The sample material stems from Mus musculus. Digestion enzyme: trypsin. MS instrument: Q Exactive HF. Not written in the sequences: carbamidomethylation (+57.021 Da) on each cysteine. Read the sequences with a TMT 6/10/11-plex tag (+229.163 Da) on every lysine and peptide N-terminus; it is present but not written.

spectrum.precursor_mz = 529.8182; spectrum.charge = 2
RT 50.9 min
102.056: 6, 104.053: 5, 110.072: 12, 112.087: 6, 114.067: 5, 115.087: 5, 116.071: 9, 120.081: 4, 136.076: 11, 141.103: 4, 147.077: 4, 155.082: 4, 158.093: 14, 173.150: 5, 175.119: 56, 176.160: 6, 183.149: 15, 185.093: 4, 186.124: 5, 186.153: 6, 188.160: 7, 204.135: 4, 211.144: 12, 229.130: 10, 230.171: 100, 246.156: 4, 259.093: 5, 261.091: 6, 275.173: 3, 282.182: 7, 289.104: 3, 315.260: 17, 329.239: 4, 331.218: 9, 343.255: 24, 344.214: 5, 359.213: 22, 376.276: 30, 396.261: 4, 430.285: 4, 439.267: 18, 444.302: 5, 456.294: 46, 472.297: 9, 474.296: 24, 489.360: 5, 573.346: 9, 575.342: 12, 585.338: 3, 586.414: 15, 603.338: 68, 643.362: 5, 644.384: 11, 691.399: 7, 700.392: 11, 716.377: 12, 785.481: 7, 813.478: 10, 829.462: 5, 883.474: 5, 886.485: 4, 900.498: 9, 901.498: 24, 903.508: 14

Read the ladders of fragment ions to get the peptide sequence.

The precursor is at m/z 529.8182, its charge is 2+, and its neutral mass is 1057.622 Da.

y ions, from the C-terminus, starting at water plus a proton (19.018):
y1 175.119: +156.101 = R
y2 246.156: +71.037 = A
y4 456.294: +210.138 = a gap (could be L/I + P, in either order)
y5 585.338: +129.044 = E
y6 716.377: +131.039 = M
From the final y ion to the whole peptide (MH+): 342.25 = L/I with the terminal +229.16

b-ion ladder, read starting at the N-terminus, from a single proton (1.007):
b1 343.255: +342.248 = L/I with the terminal +229.16
b2 474.296: +131.041 = M
b3 603.338: +129.042 = E
b4 700.392: +97.054 = P
b5 813.478: +113.086 = L/I
Last b ion to MH+ minus water: 227.14 = a gap (could be A + R, or L/I + N, or Q + V, in either order)

The peptide that matches is IMEPLAR, with a calculated mass of 1057.616 Da. Note that the steps do not separate L from I.

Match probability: 0.98
Peaks accounted for: 175.119 = y1; 246.156 = y2; 456.294 = y4; 585.338 = y5; 716.377 = y6; 343.255 = b1; 474.296 = b2; 603.338 = b3; 700.392 = b4; 813.478 = b5; 158.093 = y1-NH3; 229.130 = y2-NH3; 439.267 = y4-NH3; 315.260 = a1; 575.342 = a3; 785.481 = a5; 183.149 = int(PL-CO); 211.144 = int(PL); 261.091 = int(ME); 282.182 = int(PLA); 102.056 = immonium E; 104.053 = immonium M; 112.087 = immonium R-NH3; 230.171 = cleaved tag